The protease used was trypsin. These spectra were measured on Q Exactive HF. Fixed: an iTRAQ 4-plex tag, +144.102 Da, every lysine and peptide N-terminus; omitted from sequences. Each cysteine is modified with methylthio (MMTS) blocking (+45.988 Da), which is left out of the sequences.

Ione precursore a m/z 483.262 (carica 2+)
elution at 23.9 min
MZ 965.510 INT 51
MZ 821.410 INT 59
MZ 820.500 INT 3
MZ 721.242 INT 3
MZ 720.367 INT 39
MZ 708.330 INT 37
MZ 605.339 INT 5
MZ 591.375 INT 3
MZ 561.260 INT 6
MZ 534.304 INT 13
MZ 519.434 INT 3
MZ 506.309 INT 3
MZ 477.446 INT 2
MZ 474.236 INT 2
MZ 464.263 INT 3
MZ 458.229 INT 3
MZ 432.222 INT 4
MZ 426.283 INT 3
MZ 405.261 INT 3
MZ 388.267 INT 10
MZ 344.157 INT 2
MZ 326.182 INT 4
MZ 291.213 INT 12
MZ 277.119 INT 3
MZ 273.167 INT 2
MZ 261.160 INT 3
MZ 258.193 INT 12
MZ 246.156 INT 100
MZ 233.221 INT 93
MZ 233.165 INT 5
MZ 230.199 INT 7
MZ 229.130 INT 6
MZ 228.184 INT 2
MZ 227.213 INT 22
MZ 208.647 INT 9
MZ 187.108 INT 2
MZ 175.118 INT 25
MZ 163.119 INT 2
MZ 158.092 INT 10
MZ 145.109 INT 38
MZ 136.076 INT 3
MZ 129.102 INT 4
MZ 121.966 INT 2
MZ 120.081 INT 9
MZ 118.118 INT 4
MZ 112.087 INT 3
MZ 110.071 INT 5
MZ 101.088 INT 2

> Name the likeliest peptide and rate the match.
LFEADAR
Confidence in the match: confident
Next best: none

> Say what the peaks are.
175.12 is y1 | 246.16 is y2 | 432.22 is y4 | 561.26 is y5 | 708.33 is y6 | 258.19 is b1 | 405.26 is b2 | 534.30 is b3 | 605.34 is b4 | 720.37 is b5 | 158.09 is y1-NH3 | 229.13 is y2-NH3 | 344.16 is y3-NH3 | 230.20 is a1 | 506.31 is a3 | 965.51 is p | 277.12 is int. FE | 112.09 is immonium R-NH3 | 120.08 is immonium F | 145.11 is whole tag